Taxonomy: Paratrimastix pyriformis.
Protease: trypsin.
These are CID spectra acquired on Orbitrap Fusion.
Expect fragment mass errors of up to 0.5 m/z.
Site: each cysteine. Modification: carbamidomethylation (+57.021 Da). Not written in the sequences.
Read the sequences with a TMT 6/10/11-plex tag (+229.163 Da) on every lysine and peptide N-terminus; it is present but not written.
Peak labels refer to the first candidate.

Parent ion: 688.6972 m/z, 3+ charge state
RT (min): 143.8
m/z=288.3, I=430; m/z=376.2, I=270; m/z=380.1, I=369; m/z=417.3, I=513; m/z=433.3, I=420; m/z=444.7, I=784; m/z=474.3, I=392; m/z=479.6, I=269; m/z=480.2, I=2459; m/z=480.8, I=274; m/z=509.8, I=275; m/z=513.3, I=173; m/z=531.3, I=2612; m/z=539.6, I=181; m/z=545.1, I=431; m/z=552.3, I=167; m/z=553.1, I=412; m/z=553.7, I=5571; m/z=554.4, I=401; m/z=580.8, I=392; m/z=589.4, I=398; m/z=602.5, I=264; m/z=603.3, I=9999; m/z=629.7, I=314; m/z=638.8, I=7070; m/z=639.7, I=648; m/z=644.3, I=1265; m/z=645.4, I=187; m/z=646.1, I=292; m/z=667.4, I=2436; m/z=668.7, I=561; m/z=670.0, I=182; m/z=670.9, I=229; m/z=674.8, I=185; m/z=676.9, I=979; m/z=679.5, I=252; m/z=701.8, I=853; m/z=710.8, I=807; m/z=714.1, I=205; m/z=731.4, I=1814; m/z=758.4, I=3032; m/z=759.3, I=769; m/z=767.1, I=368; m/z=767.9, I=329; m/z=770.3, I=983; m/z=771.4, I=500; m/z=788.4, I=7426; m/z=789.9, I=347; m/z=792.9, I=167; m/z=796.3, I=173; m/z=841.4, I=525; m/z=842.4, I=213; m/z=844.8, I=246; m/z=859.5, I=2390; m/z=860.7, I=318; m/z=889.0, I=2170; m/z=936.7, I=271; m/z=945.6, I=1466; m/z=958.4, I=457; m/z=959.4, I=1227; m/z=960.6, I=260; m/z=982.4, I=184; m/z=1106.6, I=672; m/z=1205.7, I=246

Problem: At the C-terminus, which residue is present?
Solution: Residue: arginine (R).

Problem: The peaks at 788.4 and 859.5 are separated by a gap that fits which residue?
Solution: With a residue mass of 71.0, alanine (A) matches the gap of 71.1.

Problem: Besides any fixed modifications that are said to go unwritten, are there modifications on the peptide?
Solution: No reportable modification.

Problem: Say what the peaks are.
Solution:
| m/z | ion |
|---|---|
| 288.3 | y2 |
| 417.3 | y3 |
| 531.3 | y4 |
| 644.3 | y5 |
| 731.4 | y6 |
| 788.4 | y7 |
| 859.5 | y8 |
| 958.4 | y9 |
| 959.4 | b7 |
| 1106.6 | b8 |
| 1205.7 | b9 |
| 603.3 | b9++ |
| 638.8 | b10++ |
| 667.4 | b11++ |
| 710.8 | b12++ |
| 889.0 | b15++ |
| 945.6 | b16++ |
| 770.3 | y7-H2O |
| 701.8 | b12-H2O++ |
| 758.4 | b13-H2O++ |
| 433.3 | a2 |
| 480.2 | y9++ or b7++ |
| 553.7 | b8++ or y10++ |
| 645.4 | y5 M+1 |
| 960.6 | b7 M+1 |

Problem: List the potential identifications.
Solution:
1) CAQGIEAFVAGSLNELR (prob. 0.99)

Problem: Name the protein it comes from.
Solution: acetyl-CoA carboxytransferase (PAPYR_5624, A0ABQ8UHD7), residues 555 to 571.

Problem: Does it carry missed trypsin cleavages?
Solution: Zero.